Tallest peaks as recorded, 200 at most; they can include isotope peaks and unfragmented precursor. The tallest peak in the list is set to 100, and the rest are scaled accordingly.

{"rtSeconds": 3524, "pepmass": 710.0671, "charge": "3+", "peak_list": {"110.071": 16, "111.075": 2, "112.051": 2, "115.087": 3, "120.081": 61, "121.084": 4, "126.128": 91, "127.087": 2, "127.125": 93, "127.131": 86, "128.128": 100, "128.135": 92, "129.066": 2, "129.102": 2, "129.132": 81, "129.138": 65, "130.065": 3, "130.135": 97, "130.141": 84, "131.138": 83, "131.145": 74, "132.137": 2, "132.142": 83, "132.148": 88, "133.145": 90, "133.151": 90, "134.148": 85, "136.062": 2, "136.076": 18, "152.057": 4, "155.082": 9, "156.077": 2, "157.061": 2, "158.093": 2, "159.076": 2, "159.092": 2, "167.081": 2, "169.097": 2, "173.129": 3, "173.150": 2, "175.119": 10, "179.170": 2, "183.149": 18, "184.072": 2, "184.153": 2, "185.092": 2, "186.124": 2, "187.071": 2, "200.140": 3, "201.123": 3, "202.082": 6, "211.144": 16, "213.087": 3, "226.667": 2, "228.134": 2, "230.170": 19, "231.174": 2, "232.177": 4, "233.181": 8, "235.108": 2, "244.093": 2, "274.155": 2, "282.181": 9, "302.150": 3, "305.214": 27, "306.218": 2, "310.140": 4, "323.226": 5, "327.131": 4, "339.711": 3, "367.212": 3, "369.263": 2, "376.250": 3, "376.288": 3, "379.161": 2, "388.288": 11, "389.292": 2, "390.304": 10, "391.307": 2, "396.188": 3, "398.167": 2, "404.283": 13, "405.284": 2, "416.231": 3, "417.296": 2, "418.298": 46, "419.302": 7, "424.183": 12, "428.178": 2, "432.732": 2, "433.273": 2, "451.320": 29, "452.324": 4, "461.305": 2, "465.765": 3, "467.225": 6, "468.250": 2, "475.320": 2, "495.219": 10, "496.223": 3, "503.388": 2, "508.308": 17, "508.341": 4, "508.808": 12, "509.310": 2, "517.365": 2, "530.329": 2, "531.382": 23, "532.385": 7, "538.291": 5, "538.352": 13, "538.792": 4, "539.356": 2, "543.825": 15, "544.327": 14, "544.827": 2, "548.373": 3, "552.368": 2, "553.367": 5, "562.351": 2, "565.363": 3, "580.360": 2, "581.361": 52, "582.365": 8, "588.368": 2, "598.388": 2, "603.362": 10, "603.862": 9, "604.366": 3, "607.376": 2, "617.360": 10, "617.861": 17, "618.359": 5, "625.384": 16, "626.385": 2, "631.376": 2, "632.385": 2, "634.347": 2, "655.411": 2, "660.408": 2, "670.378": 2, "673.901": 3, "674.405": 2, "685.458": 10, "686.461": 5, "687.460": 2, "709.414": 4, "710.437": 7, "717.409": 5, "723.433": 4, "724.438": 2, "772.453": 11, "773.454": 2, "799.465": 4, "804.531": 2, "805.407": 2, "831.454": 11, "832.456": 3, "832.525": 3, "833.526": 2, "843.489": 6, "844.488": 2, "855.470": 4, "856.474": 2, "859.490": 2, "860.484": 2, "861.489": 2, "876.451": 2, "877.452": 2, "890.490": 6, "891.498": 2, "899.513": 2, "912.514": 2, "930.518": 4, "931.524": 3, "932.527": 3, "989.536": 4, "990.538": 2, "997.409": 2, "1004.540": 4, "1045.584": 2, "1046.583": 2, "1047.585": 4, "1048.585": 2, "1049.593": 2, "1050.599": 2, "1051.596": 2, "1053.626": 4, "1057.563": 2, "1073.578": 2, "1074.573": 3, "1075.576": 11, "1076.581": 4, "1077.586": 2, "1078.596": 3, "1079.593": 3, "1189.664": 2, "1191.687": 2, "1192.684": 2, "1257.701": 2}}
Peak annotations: 451.32 (y1) | 538.35 (y2) | 625.38 (y3) | 772.45 (y4) | 843.49 (y5) | 1053.63 (y7) | 418.30 (b1) | 581.36 (b2) | 890.49 (b5) | 1004.54 (b6) | 1075.58 (b7) | 607.38 (y3-18) | 660.41 (b3-18) | 1057.56 (b7-18) | 390.30 (a1) | 553.37 (a2) | 1047.59 (a7) | 282.18 (internal-APL) | 310.14 (internal-PPD) | 327.13 (internal-PDN) | 398.17 (internal-PDNA) | 424.18 (internal-PPDN) | 495.22 (internal-PPDNA) | 120.08 (imm(F)) | 136.08 (imm(Y)) | 305.21 (cleaved tag) | 126.13 (reporter) | 127.13 (reporter) | 127.13 (reporter) | 128.13 (reporter) | 128.14 (reporter) | 129.13 (reporter) | 129.14 (reporter) | 130.14 (reporter) | 130.14 (reporter) | 131.14 (reporter) | 131.15 (reporter) | 132.14 (reporter) | 132.14 (reporter) | 132.15 (reporter) | 133.15 (reporter) | 133.15 (reporter) | 134.15 (reporter) | 121.08 (imm(F) 13C) | 306.22 (cleaved tag 13C) | 391.31 (a1 13C) | 419.30 (b1 13C) | 452.32 (y1 13C) | 496.22 (internal-PPDNA 13C) | 539.36 (y2 13C) | 582.37 (b2 13C) | 626.39 (y3 13C) | 773.45 (y4 13C) | 844.49 (y5 13C) | 891.50 (b5 13C) | 1048.59 (a7 13C) | 1049.59 (a7 13C2) | 1050.60 (a7 13C3) | 1076.58 (b7 13C) | 1077.59 (b7 13C2)
Peptide call: (tmtpro)-LYPPDNAPLAFSSK(tmtpro)
Posterior probability: 0.99
Mods: a TMTpro tag on the N-terminus and a TMTpro tag on K14
Molecular formula: C87[13C]14H156N18[15N]4O27
Neutral mass: 2127.179 Da
Residues whose order the peaks leave open: P3-D5, P8-L9

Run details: Organism of origin: Homo sapiens. The proteins were cleaved with trypsin. These are HCD spectra acquired on Orbitrap Exploris 480.